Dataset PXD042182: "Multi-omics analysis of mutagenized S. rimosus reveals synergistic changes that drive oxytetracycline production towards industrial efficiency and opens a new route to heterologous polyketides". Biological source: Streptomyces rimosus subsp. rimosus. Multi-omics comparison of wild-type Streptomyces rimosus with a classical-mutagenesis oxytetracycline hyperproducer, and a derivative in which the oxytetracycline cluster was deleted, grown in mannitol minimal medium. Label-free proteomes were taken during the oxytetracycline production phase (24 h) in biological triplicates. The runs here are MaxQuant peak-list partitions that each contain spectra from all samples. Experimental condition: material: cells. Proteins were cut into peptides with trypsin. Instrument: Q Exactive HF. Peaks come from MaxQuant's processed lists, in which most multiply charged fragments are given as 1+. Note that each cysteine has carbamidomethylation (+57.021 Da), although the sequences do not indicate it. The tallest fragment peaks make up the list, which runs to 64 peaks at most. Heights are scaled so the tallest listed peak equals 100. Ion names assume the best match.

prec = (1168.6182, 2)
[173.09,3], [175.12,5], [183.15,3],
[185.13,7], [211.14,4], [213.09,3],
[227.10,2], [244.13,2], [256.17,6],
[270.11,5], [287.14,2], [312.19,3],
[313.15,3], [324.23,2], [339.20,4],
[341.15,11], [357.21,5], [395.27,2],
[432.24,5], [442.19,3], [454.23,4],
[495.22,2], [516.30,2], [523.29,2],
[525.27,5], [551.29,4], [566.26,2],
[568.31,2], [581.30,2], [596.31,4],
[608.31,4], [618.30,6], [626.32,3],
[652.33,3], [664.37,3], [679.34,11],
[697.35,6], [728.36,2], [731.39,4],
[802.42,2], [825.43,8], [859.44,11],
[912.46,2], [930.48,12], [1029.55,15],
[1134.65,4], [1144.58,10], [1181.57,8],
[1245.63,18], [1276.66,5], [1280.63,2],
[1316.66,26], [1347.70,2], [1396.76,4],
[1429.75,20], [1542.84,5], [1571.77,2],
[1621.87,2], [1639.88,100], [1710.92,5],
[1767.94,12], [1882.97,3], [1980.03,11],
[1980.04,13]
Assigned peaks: 175.12 = y1 +R | 432.24 = y3 +AW | 618.30 = y5 +GE | 731.39 = y6 +L | 802.42 = y7 +A | 859.44 = y8 +G | 930.48 = y9 +A | 1029.55 = y10 +V | 1144.58 = y11 +D | 1245.63 = y12 +T | 1316.66 = y13 +A | 1429.75 = y14 +L | 1542.84 = y15 +I | 1639.88 = y16 +P | 1710.92 = y17 +A | 1767.94 = y18 +G | 1882.97 = y19 +D | 1980.03 = y20 +P | 185.13 = b2 +LA | 256.17 = b3 +A | 357.21 = b4 +T | 626.32 = b7 +PDG | 697.35 = b8 +A | 912.46 = y9-H2O | 1621.87 = y16-H2O | 339.20 = b4-H2O | 551.29 = b6-H2O | 608.31 = b7-H2O | 679.34 = b8-H2O | 173.09 = internal AT | 183.15 = internal PI-CO | 211.14 = internal PI | 213.09 = internal PD | 244.13 = internal AAT | 270.11 = internal PDG | 324.23 = internal PIL | 341.15 = internal PDGA | 395.27 = internal APIL
Top hit: LAATPDGAPILATDVAGALGEAWR - very high, 99%
From protein: Bifunctional NAD(P)H-hydrate repair enzyme (nnr, A0ABY3Z4M9); Protein positions: 447-470; Taxon: Streptomyces rimosus; Order not fixed by the main ion series: L1-A2, G20-E21, A22-W23